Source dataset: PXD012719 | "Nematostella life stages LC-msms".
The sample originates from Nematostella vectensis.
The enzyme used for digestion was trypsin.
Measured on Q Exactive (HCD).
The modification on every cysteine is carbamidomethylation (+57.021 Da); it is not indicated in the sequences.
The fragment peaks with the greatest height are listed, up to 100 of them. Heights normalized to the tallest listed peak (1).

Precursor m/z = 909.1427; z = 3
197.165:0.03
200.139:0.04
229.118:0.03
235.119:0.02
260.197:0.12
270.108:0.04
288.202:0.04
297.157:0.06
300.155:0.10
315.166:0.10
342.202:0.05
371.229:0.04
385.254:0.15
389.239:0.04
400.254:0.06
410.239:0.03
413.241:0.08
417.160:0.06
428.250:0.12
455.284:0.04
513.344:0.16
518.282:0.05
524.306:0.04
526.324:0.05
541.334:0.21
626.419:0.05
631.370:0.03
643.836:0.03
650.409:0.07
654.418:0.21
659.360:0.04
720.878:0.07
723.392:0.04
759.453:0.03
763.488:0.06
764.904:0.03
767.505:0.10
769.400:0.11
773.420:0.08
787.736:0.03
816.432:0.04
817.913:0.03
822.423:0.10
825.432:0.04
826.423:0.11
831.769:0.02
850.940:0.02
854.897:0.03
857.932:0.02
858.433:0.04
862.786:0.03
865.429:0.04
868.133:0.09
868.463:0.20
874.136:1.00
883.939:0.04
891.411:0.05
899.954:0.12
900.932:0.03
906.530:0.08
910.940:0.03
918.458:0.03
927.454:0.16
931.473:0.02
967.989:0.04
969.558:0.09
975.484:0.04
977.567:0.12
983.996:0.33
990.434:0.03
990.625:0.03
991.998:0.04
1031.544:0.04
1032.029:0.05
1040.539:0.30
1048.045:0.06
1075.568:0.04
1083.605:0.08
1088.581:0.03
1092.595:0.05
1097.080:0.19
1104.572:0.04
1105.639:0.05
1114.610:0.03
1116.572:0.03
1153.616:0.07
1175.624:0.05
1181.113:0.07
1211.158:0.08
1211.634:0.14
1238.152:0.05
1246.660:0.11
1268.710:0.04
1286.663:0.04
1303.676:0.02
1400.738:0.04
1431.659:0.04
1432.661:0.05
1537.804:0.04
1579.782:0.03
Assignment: not identified
Measured neutral mass: 2724.406 Da